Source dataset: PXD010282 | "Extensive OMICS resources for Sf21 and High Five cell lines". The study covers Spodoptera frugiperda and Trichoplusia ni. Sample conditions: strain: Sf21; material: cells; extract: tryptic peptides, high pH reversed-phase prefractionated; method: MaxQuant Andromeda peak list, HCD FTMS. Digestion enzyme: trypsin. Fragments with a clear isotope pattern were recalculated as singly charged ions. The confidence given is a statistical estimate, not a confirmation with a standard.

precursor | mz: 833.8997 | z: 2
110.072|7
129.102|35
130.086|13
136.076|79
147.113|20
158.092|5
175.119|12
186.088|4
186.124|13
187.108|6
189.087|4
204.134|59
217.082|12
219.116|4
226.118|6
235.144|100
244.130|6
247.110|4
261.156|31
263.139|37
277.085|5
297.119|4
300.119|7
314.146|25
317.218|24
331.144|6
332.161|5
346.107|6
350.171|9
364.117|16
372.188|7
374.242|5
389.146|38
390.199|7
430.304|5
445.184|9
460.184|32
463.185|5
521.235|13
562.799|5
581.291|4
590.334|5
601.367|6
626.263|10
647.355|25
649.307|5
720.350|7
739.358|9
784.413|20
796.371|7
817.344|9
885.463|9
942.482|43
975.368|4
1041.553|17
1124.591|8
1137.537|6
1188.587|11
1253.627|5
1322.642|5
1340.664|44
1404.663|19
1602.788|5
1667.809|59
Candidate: YVSEM(+15.99)VGTHGC(+57.02)LLGK
Assignment confidence: 0.99
Elemental formula: C71H115N19O23S2; Matched intensity: 66%; Bond coverage: 13 of 14; Precursor neutral mass: 1665.785 Da
Fragment annotation:
110.072|7 = H immonium
129.102|35 = y1-H2O
130.086|13 = y1-NH3
136.076|79 = Y immonium
147.113|20 = y1
158.092|5 = unknown
175.119|12 = unknown
186.088|4 = unknown
186.124|13 = y2-H2O
187.108|6 = y2-NH3
189.087|4 = internal-SE-CO
204.134|59 = y2
217.082|12 = internal-SE
219.116|4 = internal-M(+15.99)V-CO
226.118|6 = unknown
235.144|100 = a2
244.130|6 = unknown
247.110|4 = internal-M(+15.99)V
261.156|31 = unknown
263.139|37 = b2
277.085|5 = internal-EM(+15.99)
297.119|4 = unknown
300.119|7 = unknown
314.146|25 = unknown
317.218|24 = y3
331.144|6 = internal-GC(+57.02)L
332.161|5 = b3-H2O
346.107|6 = internal-SEM(+15.99)-H2O
350.171|9 = b3
364.117|16 = internal-SEM(+15.99)
372.188|7 = unknown
374.242|5 = unknown
389.146|38 = unknown
390.199|7 = unknown
430.304|5 = y4
445.184|9 = unknown
460.184|32 = unknown
463.185|5 = internal-VSEM(+15.99)
521.235|13 = unknown
562.799|5 = unknown
581.291|4 = unknown
590.334|5 = y5
601.367|6 = unknown
626.263|10 = unknown
647.355|25 = y6
649.307|5 = unknown
720.350|7 = unknown
739.358|9 = unknown
784.413|20 = y7
796.371|7 = unknown
817.344|9 = unknown
885.463|9 = y8
942.482|43 = y9
975.368|4 = unknown
1041.553|17 = y10
1124.591|8 = y11-CH4SO
1137.537|6 = unknown
1188.587|11 = y11
1253.627|5 = y12-CH4SO
1322.642|5 = unknown
1340.664|44 = y13-CH4SO
1404.663|19 = y13
1602.788|5 = unknown
1667.809|59 = unknown